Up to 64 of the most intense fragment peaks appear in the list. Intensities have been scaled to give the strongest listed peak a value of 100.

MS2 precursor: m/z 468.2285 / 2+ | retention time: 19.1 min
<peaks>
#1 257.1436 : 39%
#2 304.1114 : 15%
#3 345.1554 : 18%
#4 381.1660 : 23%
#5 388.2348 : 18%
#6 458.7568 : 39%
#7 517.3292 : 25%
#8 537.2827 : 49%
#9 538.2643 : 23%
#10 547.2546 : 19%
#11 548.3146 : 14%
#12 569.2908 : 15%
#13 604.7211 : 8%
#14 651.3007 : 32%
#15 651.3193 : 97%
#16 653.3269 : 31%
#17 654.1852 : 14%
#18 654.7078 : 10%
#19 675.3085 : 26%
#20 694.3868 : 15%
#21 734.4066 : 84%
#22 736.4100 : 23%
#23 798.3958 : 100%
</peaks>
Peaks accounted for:
  537.2827 y4
  651.3193 y5
  798.3958 y6
  381.1660 b6++
  257.1436 a2
Peptide: HFNFNTR [98%]
Modifications: none
Share of listed intensity explained: 42%
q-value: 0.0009
Observed mass: 934.442 Da
Order not fixed by the main ion series: F4-T6

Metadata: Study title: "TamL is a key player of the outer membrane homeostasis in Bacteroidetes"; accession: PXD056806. The analysed material came from Flavobacterium johnsoniae. Sample conditions: medium: CYE medium. Peptides were produced with trypsin as the protease. Which instrument? timsTOF Pro.